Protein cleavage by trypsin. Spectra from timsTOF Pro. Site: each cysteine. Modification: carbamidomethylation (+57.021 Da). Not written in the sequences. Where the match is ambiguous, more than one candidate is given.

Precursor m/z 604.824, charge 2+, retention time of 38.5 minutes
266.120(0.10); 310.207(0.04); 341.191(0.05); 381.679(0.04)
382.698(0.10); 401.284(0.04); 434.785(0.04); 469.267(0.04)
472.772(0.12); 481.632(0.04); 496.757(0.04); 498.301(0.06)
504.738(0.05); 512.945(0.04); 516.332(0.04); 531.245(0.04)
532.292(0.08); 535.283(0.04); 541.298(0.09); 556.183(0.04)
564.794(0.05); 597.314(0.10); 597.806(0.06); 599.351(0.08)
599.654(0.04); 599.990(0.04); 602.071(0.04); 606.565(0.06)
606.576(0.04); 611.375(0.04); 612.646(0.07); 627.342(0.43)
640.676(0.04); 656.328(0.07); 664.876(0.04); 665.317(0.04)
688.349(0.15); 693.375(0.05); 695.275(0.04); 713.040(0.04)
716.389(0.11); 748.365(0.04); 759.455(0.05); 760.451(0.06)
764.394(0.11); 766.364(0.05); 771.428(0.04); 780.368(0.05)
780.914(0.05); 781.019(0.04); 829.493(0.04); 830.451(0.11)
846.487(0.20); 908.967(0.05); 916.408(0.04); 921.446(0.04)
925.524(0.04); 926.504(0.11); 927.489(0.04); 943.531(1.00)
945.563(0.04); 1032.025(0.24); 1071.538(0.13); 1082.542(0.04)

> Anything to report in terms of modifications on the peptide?
Modifications to report: none.

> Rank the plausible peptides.
AGHPSMNLLLR, 0.99

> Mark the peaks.
266.120 -> b3, 401.284 -> y3, 532.292 -> y9-17^2, 611.375 -> y5-17, 695.275 -> b7, 759.455 -> y6, 846.487 -> y7, 921.446 -> b9, 925.524 -> y8-18, 926.504 -> y8-17, 943.531 -> y8

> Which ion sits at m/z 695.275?
The peak at m/z 695.275 belongs to b7, i.e. the first 7 residues (AGHPSMN), charge 1+.

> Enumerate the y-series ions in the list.
y3, y6, y7 and y8.

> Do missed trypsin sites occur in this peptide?
No site was missed.

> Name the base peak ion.
What appears at m/z 943.531 is y8, namely the last 8 residues (PSMNLLLR), charge 1+.